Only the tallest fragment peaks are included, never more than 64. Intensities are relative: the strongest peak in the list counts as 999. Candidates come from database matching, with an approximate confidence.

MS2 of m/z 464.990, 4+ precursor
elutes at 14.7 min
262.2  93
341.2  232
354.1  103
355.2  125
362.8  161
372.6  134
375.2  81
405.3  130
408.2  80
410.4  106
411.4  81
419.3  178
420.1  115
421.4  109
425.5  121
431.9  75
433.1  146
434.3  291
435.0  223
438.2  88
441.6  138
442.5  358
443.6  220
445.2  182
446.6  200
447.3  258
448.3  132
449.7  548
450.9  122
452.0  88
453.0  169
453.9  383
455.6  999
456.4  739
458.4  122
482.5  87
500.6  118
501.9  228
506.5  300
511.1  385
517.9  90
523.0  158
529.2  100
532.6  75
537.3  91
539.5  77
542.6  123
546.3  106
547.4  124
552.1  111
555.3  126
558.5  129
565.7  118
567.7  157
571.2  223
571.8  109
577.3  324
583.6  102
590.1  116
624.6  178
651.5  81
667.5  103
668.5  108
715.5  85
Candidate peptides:
- (+57.02)-SKEHANIGTIGHVDHGK | 0.45
- SKEH(+57.02)ANIGTIGHVDHGK | 0.20
- SK(+57.02)EHANIGTIGHVDHGK | 0.10
- SKE(+57.02)HANIGTIGHVDHGK | 0.05
Observed mass: 1855.931 Da
Interpreted peaks for the leading candidate: 341.2: y3+ +HGK, 456.4: y4+ +D, 555.3: y5+ +V, 431.9: y8++ +IGH, 482.5: y9++ +T, 511.1: y10++ +G, 624.6: y12++ +NI, 539.5: b4+, 583.6: b11++, 506.5: b14+++ +HVD

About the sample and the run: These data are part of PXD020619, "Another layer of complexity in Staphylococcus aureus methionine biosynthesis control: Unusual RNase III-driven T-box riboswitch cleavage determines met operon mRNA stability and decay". Sampled organism(s): Staphylococcus aureus subsp. aureus str. Newman. Sample details: strain: Newman; material: cells; medium: chemically defined medium without methionine; treatment: methionine addition after methionine deprivation; dose: 10 mM methionine; time: 60 min after methionine addition; method: Orbitrap Elite, label-free. The proteins were cleaved with trypsin. Peptide fragmentation: CID. Fragment tolerance: 0.5 m/z.